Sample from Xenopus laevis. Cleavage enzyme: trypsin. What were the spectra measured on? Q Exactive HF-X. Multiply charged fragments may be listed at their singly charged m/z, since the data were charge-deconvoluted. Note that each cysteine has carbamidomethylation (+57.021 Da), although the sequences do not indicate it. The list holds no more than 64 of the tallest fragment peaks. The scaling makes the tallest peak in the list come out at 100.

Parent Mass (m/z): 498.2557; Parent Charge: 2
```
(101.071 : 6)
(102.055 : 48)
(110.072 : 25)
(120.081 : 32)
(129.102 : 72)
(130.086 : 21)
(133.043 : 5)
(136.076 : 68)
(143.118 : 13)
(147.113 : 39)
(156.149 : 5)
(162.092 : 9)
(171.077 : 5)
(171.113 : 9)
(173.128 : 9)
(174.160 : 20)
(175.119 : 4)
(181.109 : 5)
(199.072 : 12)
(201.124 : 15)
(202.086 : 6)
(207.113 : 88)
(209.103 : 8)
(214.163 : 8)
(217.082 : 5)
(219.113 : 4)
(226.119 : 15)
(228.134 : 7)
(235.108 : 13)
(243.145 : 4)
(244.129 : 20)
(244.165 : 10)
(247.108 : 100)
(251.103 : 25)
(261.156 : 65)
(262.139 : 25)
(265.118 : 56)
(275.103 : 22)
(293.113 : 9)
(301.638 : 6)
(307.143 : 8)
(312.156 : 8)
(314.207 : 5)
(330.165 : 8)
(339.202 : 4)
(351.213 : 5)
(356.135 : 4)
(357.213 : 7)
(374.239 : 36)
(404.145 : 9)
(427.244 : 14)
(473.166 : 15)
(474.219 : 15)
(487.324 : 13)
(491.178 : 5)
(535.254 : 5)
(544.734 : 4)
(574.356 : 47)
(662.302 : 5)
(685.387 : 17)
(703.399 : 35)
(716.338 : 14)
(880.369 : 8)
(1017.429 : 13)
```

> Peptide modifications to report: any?
No, there is none to report.

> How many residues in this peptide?
It has 8 residues.

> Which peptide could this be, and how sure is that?
EYESLLNK
Estimated probability: 99%

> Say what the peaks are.
- 102.055: a1+
- 129.102: y1-H2O+
- 130.086: y1-NH3+
- 136.076: imm. Y
- 147.113: y1+
- 173.128: internal SL-CO
- 199.072: internal ES-H2O
- 201.124: internal SL
- 217.082: internal ES
- 228.134: internal LN
- 243.145: y2-H2O+
- 244.129: y2-NH3+
- 244.165: y4++
- 261.156: y2+
- 265.118: a2+
- 275.103: b2-H2O+
- 293.113: b2+
- 312.156: internal ESL-H2O
- 314.207: internal SLL
- 330.165: internal ESL
- 357.213: y3-NH3+
- 374.239: y3+
- 404.145: b3-H2O+
- 487.324: y4+
- 491.178: b4-H2O+
- 574.356: y5+
- 685.387: y6-H2O+
- 703.399: y6+

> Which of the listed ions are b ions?
b2.